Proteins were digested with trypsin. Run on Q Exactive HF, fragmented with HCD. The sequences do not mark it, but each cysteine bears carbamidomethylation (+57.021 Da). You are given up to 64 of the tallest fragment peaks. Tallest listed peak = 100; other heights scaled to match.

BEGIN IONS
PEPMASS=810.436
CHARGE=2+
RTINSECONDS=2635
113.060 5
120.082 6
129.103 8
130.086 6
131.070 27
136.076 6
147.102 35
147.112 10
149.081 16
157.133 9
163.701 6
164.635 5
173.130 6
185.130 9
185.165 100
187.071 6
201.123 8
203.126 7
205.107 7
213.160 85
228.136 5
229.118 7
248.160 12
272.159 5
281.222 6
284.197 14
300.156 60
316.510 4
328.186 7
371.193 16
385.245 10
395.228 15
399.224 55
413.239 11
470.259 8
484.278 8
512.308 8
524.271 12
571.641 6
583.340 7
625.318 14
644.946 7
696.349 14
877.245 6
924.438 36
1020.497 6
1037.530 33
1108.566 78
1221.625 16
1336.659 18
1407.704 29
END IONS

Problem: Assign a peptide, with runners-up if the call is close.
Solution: VLADIALNNATEFTK (0.99)

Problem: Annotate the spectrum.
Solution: 147.11 y1, 248.16 y2, 395.23 y3, 524.27 y4, 625.32 y5, 696.35 y6, 924.44 y8, 1037.53 y9, 1108.57 y10, 1221.63 y11, 1336.66 y12, 1407.70 y13, 213.16 b2, 284.20 b3, 399.22 b4, 512.31 b5, 583.34 b6, 129.10 y1-H2O, 130.09 y1-NH3, 1020.50 y9-NH3, 185.17 a2, 157.13 internal LA-CO, 185.13 internal LA, 187.07 internal AD, 201.12 internal DI-CO, 228.14 internal LN, 229.12 internal DI, 300.16 internal LAD, 371.19 internal ADIA, 413.24 internal LADI, 120.08 Imm-F

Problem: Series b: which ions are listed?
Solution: b2, b3, b4, b5 and b6.

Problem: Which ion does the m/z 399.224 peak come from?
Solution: Assignment for m/z 399.224: b4, i.e. the first 4 residues (VLAD), charge 1+.

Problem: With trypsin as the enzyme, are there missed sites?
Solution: No missed cleavages.

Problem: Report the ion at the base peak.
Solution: Identity of m/z 185.165: a2 - the first 2 residues (VL), charge 1+, minus CO.